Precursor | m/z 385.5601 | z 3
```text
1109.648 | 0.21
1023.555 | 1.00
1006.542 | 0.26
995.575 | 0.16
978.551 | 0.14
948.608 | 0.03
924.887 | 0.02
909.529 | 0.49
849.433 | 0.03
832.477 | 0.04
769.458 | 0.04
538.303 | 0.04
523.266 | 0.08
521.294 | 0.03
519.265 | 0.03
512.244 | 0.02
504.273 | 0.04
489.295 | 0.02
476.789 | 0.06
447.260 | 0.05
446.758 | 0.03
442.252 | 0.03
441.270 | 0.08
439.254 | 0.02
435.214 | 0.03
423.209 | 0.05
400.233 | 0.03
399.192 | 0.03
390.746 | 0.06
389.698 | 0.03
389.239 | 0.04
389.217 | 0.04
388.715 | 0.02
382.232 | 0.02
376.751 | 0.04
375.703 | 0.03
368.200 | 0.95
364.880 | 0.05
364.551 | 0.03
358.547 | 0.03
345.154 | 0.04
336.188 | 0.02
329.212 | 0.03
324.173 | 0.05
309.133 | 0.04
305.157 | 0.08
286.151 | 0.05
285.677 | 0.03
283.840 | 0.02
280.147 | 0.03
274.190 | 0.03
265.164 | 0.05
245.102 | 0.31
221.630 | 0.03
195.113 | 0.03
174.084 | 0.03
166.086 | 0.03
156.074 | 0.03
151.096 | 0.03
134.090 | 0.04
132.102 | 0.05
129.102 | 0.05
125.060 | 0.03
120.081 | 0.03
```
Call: RERKPLENL
Match probability: 99%
Also possible: nothing close
PTMs: none
Molecular formula: C49H87N17O15
Precursor error: +1.5 ppm
Matched intensity: 19%
Bond coverage: 6 of 8
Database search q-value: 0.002
Protein's organism: Homo sapiens
Interpreted peaks:
- y1, 132.102
- b3++, 221.630
- b4++, 285.677
- b2, 286.151
- b6-NH3++, 382.232
- b6++, 390.746
- b3, 442.252
- b7-NH3++, 446.758
- b7, 909.529
- b8-NH3, 1006.542

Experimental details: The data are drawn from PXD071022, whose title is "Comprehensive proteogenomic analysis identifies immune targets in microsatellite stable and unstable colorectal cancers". Species sampled: Homo sapiens. The sample: material: primary tumor tissue (large intestine); clinical group: colorectal adenocarcinoma; extract: HLA class I peptides (W6/32 immunoprecipitation). The peptides were not produced by a protease digestion step. Which instrument? Orbitrap Ascend.